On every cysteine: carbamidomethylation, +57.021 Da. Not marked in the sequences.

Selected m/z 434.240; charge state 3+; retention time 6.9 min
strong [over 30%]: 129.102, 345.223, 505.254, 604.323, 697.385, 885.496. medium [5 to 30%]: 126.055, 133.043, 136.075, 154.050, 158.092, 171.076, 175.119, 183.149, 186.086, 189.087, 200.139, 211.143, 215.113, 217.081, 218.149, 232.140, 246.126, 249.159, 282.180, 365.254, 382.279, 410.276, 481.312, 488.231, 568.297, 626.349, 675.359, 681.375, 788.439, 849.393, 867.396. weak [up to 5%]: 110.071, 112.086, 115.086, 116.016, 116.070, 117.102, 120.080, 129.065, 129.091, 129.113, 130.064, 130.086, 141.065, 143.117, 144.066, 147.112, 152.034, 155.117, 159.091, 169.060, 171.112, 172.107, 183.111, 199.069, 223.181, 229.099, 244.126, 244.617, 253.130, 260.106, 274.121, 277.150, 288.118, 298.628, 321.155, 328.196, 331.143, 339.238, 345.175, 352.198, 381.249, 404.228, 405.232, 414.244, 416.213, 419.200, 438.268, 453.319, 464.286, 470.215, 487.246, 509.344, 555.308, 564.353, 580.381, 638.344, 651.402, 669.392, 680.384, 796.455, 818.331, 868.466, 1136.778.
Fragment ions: 175.119 (y1 +R); 232.140 (y2 +G); 345.223 (y3 +L); 505.254 (y4 +C); 253.130 (y4^2); 604.323 (y5 +V); 675.359 (y6 +A); 788.439 (y7 +L); 885.496 (y8 +P); 217.081 (b2 +SE); 288.118 (b3 +A); 416.213 (b4 +K); 626.349 (b6 +PL); 697.385 (b7 +A); 796.455 (b8 +V); 158.092 (y1-17); 215.113 (y2-17); 328.196 (y3-17); 487.246 (y4-18); 488.231 (y4-17); 244.617 (y4-17^2); 868.466 (y8-17); 199.069 (b2-18); 189.087 (a2); 669.392 (a7); 143.117 (int AV-28); 171.112 (int AV); 183.149 (int PL-28); 200.139 (int AK); 211.143 (int PL); 246.126 (int CL-28); 260.106 (int VC); 274.121 (int CL); 282.180 (int PLA); 331.143 (int AVC); 339.238 (int KPL); 381.249 (int PLAV); 410.276 (int AKPL); 112.086 (Imm-R-17); 129.113 (Imm-R); 133.043 (Imm-C(cam))
Shortlist:
  SEAKPLAVCLGR: 99%
Calculated monoisotopic mass: 1299.6969 Da | Intensity explained: 68% | Stretches of unproven order: S1-E2

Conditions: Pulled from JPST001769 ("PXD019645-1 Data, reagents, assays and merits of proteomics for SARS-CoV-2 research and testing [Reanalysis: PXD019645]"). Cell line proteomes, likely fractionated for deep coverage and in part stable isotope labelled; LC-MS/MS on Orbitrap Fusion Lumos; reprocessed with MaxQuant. The digestion used trypsin. MS instrument: Orbitrap Fusion Lumos.